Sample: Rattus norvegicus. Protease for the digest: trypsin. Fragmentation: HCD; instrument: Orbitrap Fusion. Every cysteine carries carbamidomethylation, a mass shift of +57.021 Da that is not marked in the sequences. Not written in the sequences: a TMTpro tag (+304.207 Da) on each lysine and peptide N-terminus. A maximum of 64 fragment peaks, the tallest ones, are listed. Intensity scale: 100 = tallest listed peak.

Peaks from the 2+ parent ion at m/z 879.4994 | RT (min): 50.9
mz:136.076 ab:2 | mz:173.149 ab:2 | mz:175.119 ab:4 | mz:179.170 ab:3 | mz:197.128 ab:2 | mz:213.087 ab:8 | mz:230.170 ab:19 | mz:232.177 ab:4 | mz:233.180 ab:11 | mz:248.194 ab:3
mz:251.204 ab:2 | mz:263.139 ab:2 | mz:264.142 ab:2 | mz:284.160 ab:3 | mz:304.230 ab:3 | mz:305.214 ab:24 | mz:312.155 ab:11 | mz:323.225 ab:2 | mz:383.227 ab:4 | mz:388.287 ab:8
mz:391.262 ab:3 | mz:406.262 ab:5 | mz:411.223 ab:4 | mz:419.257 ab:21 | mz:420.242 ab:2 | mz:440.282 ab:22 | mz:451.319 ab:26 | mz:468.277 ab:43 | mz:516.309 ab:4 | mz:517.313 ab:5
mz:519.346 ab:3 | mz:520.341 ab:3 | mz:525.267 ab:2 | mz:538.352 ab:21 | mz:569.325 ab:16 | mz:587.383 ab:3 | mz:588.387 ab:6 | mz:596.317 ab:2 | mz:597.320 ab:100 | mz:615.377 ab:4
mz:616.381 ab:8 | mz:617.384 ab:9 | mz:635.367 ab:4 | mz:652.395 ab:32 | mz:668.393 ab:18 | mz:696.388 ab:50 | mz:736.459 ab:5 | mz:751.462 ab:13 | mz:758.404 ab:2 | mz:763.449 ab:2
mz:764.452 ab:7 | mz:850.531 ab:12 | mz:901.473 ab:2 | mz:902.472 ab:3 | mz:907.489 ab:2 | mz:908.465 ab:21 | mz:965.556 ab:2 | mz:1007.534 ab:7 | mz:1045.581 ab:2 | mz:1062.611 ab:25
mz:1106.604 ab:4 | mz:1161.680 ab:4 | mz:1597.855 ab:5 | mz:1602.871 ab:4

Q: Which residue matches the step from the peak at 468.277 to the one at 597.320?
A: The separation is 129.043, consistent with glutamate (E) at residue mass 129.043.

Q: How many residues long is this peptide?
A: 10 residues.

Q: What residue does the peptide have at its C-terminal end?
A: K = lysine.

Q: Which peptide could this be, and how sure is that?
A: YEVPDVVNSK
Probability: 99%

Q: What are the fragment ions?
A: 451.319 (y1), 538.352 (y2), 652.395 (y3), 751.462 (y4), 850.531 (y5), 965.556 (y6), 1062.611 (y7), 1161.680 (y8), 468.277 (b1), 597.320 (b2), 696.388 (b3), 908.465 (b5), 1007.534 (b6), 1106.604 (b7), 520.341 (y2-18), 635.367 (y3-17), 1045.581 (y7-17), 440.282 (a1), 569.325 (a2), 668.393 (a3), 197.128 (int(VP)), 213.087 (int(PD)), 312.155 (int(VPD)), 411.223 (int(VPDV)), 525.267 (int(PDVVN)), 136.076 (Imm-Y), 305.214 (intact tag)

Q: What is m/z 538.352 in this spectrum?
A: The signal at m/z 538.352 corresponds to y2, namely the last 2 residues (SK), charge 1+.

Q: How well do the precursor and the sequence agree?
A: theoretical_mz=879.5001; error=-0.8 ppm.

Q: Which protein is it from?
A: Glucosidase, alpha; neutral C (Ganc, D4A7G5), residues 96 to 105.

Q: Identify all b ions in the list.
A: b1, b2, b3, b5, b6 and b7.